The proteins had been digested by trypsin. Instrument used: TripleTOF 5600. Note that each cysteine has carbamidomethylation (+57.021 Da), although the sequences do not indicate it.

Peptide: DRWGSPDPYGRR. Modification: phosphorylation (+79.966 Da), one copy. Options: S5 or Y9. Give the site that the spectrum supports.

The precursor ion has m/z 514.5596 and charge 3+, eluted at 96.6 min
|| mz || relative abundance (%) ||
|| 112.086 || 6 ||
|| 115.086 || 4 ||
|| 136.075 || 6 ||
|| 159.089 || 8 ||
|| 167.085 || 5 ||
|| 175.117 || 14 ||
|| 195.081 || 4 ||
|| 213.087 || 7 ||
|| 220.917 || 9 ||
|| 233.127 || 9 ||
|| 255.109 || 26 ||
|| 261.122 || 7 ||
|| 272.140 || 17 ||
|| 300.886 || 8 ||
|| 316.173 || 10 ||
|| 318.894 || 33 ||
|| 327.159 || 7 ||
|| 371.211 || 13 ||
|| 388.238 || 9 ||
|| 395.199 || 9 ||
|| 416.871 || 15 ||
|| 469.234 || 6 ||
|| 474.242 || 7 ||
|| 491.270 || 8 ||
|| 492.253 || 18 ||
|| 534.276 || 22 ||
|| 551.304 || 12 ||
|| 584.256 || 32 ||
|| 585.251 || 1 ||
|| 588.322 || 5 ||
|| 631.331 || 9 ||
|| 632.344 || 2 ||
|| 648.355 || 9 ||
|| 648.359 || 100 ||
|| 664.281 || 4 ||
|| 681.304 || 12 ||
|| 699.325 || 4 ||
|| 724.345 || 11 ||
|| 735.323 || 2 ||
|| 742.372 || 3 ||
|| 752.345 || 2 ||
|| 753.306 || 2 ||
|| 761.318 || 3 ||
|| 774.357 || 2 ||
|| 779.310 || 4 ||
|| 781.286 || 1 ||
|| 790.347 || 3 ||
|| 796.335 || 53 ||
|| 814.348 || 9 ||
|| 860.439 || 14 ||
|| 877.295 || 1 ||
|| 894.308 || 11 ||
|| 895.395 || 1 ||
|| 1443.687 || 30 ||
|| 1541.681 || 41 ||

The evidence from y(4) at 551.304, y(5) at 648.359 and y(7) at 860.439 fits S5 and not Y9. S5 is the modified position, so the peptide reads DRWGS[+79.9663]PDPYGRR.

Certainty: high
Interpreted peaks:
175.117 → y(1)
388.238 → y(3)
551.304 → y(4)
648.359 → y(5)
860.439 → y(7)
272.140 → b(2)
894.308 → b(7)
371.211 → y(3)-NH3
534.276 → y(4)-NH3
631.331 → y(5)-NH3
316.173 → y(5)-NH3++
255.109 → b(2)-NH3
584.256 → b(5)-H3PO4
681.304 → b(6)-H3PO4
796.335 → b(7)-H3PO4
877.295 → b(7)-NH3
213.087 → int PD
233.127 → int PY-CO
261.122 → int PY
474.242 → int PYGR
112.086 → immonium R-NH3
136.075 → immonium Y
159.089 → immonium W